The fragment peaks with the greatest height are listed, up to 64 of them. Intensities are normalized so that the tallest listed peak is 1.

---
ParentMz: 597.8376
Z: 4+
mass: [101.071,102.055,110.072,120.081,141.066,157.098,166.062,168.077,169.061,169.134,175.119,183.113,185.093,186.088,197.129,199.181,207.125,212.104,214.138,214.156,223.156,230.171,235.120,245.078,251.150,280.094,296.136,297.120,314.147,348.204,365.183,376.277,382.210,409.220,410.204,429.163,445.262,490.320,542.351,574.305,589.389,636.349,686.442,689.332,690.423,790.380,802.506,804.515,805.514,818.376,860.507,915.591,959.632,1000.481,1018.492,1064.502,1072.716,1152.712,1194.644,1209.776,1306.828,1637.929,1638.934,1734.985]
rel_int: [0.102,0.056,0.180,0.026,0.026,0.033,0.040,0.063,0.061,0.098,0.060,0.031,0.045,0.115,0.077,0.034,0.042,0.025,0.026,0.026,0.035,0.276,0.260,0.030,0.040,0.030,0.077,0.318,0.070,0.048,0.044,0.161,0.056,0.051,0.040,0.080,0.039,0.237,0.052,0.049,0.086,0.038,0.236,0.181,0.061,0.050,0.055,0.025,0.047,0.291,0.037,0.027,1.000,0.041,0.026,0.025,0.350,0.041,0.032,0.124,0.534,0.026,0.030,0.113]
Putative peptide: QGQIINPSEDPHLPK[TMT6plex]EK[TMT6plex]
Confidence: near certain, 99%
Modifications: a TMT 6/10/11-plex tag on K15 and a TMT 6/10/11-plex tag on K17
Molecular formula: C100[13C]8H176N26[15N]2O32
Mass error: -0.1 ppm
Intensity explained: 67%
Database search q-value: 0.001
Protein match: 2-oxoisovalerate dehydrogenase subunit alpha, mitochondrial (BCKDHA, P12694)
Residues whose order the peaks leave open: Q1-G2, I4-N6, S8-D10, P14-E16
Interpreted peaks:
y1 +K[TMT6plex] 376.277
y4 +PK[TMT6plex]E 959.632
y5 +L 1072.716
y6 +H 1209.776
y7 +P 1306.828
y10 +SED 1637.929
y11 +P 1734.985
b2 +QG 186.088
b3 +Q 314.147
b2-18 168.077
b2-17 169.061
b3-18 296.136
b3-17 297.120
b4-18 409.220
b4-17 410.204
b6-18 636.349
b10-18 1064.502
a1 101.071
int(PS-28) 157.098
int(PS) 185.093
int(PH-28) 207.125
int(NP) 212.104
int(HL-28) 223.156
int(PH) 235.120
int(ED) 245.078
int(HL) 251.150
int(PHL) 348.204
int(PSED) 429.163
imm(E) 102.055
imm(H) 110.072
intact tag 230.171
y10 iso1 1638.934

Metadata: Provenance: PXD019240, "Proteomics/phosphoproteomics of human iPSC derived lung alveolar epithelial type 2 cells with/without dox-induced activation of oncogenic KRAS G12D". The material is from Homo sapiens. Cleaved with trypsin. Instrument = Q Exactive HF-X. Fragment m/z values are singly charged equivalents where a charge could be assigned, and as recorded otherwise.